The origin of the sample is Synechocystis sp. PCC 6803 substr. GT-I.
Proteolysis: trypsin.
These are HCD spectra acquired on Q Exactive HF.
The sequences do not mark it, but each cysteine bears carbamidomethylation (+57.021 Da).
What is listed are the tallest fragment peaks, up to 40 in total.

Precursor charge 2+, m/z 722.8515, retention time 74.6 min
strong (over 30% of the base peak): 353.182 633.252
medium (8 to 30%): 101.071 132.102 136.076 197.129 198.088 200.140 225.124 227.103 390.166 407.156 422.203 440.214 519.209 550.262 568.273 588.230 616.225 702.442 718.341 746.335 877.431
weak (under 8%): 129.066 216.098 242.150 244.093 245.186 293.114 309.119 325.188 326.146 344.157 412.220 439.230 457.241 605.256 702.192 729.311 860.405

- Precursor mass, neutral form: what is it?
  The neutral mass is 1443.688 Da, from (m/z − 1.00728) × 2.

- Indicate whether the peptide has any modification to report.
  Yes. Modification list: cyclisation to pyroglutamate on the N-terminus.

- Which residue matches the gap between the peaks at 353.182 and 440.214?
  Spacing 87.032 -> serine (S), residue mass 87.032.

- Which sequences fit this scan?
  (pyro)-QLQSQPEYENLL
Confidence: 0.99

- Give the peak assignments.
  - b3, 353.182
- internal PEYEN, 633.252
- immonium Q, 101.071
- internal PEYE, 519.209
- internal PEYENL, 746.335
- b4-H2O, 422.203
- b2, 225.124
- y7, 877.431
- b4, 440.214
- internal PE, 227.103
- a2, 197.129
- internal PEY, 390.166
- b5-H2O, 550.262
- internal YEN, 407.156
- y1, 132.102
- internal QS-H2O, 198.088
- b5, 568.273
- immonium Y, 136.076
- y7-NH3, 860.405
- internal LQ, 242.150
- internal EY, 293.114
- y2, 245.186
- internal QSQ-H2O, 326.146
- a3, 325.188
- a4, 412.220
- internal EN, 244.093
- internal QS, 216.098
- internal QSQ, 344.157
- internal LQSQ, 457.241

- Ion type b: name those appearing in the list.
  b2, b3, b4 and b5.